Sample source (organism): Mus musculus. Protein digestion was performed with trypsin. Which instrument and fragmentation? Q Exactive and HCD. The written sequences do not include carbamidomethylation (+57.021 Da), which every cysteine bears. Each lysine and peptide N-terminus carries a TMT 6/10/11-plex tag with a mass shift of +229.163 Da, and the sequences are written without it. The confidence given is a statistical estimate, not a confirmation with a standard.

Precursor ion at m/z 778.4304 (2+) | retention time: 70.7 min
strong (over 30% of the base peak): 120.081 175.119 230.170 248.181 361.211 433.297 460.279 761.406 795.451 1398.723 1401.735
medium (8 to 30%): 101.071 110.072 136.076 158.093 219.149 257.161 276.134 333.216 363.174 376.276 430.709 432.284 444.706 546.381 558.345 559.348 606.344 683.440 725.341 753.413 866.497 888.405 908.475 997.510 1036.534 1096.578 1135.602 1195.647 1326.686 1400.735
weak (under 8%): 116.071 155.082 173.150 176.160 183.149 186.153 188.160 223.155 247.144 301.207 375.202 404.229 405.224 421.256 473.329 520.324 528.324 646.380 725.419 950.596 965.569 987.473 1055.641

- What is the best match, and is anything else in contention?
  #1 MVVSDFQVFVR: 99%

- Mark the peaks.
  101.071 → Q immonium
120.081 → F immonium
158.093 → y1-NH3
175.119 → y1
219.149 → VF-CO internal
230.170 → intact tag
247.144 → VF internal
257.161 → y2-NH3
276.134 → FQ internal
333.216 → a1
361.211 → b1
375.202 → FQV internal
404.229 → y3-NH3
421.256 → y3
432.284 → a2
460.279 → b2
520.324 → y4
559.348 → b3
646.380 → b4
761.406 → b5
795.451 → y6
908.475 → b6
997.510 → y8
1036.534 → b7
1096.578 → y9
1135.602 → b8
1195.647 → y10

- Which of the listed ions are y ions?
  y1, y3, y4, y6, y8, y9 and y10.

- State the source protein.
  Monoglyceride lipase (Mgll, O35678), residues 88 to 98.

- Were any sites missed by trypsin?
  None.